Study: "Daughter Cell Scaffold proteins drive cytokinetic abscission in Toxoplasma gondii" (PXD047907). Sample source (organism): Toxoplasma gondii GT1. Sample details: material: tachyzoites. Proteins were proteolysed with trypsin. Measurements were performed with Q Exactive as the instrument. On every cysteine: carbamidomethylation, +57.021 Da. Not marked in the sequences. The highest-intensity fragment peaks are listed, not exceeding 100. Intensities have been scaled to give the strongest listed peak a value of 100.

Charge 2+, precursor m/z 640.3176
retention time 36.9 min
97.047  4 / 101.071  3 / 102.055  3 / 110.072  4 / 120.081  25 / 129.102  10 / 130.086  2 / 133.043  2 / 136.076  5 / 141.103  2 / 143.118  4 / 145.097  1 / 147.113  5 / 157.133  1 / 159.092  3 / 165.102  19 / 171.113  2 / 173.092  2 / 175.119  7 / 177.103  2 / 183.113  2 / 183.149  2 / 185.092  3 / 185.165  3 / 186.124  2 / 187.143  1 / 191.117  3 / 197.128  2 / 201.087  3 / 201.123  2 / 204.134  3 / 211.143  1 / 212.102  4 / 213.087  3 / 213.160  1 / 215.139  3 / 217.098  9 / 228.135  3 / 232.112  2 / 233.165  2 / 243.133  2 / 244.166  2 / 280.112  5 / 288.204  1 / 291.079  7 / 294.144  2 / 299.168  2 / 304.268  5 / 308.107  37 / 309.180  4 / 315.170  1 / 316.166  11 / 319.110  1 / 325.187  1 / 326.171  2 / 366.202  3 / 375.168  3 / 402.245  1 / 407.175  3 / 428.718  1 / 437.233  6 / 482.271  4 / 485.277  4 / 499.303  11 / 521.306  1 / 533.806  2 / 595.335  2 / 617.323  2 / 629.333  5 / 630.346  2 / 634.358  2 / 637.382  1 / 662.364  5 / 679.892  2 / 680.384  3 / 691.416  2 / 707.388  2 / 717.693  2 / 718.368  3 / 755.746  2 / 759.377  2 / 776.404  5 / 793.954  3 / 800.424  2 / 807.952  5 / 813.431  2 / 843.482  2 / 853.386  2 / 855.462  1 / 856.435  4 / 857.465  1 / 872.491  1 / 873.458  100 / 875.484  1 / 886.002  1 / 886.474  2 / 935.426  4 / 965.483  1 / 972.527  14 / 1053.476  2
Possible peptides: {"FCVPNYPNIR": "99%"}
Chemical formula: C58H86N16O15S
Intensity explained: 53%
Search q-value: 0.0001
From protein: Dihydrolipoyl dehydrogenase (TGGT1_206470, A0A125YH62)
Location: 351-360
Protein's organism: Toxoplasma gondii
Order not fixed by the main ion series: F1-C2
What each peak is: 120.081: F immonium | 133.043: C(cam) immonium | 136.076: Y immonium | 175.119: y1+ | 197.128: VP internal | 212.102: PN internal | 228.135: NI internal | 280.112: a2+ | 288.204: y2+ | 308.107: b2+ | 325.187: PNI internal | 375.168: PNY internal | 402.245: y3+ | 407.175: b3+ | 428.718: y7-NH3++ | 437.233: y7++ | 482.271: y4-NH3+ | 499.303: y4+ | 662.364: y5+ | 759.377: y6-NH3+ | 776.404: y6+ | 856.435: y7-NH3+ | 873.458: y7+ | 972.527: y8+